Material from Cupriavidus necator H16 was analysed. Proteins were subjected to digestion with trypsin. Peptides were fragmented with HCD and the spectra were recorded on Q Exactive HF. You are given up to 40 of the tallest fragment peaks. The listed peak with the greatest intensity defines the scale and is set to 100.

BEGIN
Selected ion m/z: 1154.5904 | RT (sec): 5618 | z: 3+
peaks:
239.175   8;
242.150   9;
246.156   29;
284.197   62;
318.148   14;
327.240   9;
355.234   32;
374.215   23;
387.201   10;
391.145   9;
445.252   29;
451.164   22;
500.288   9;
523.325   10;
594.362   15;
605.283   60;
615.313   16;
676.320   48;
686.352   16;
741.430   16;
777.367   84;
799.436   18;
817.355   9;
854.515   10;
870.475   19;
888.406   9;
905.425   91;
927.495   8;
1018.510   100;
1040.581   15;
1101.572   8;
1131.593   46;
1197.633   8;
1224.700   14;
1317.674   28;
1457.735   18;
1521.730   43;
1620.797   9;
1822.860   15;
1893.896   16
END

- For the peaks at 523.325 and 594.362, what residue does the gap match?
  Measured gap 71.037 versus residue mass 71.037: a match to alanine (A).

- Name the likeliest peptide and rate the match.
  GLLAPAAFIDALAGSSIASDVGM[+15.9949]WLLQTAC[+57.0215]AQAR
Match probability: 99%

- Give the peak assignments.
  242.150 -> int. LQ | 246.156 -> y2 | 284.197 -> b3 | 327.240 -> a4 | 355.234 -> b4 | 374.215 -> y3 | 387.201 -> int. PAAF | 391.145 -> int. GM[+15.9949]W | 445.252 -> y4 | 500.288 -> int. PAAFI | 523.325 -> b6 | 594.362 -> b7 | 605.283 -> y5 | 615.313 -> int. PAAFID | 676.320 -> y6 | 741.430 -> b8 | 777.367 -> y7 | 854.515 -> b9 | 888.406 -> y8-NH3 | 905.425 -> y8 | 1018.510 -> y9 | 1040.581 -> b11 | 1131.593 -> y10 | 1224.700 -> b13 | 1317.674 -> y11 | 1457.735 -> y13-CH4SO | 1521.730 -> y13 | 1620.797 -> y14 | 1822.860 -> y16 | 1893.896 -> y17

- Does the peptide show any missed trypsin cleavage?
  The peptide contains none.

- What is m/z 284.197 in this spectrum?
  The ion b3 accounts for m/z 284.197: the first 3 residues (GLL), charge 1+.

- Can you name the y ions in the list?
  y2, y3, y4, y5, y6, y7, y8, y9, y10, y11, y13, y14, y16 and y17.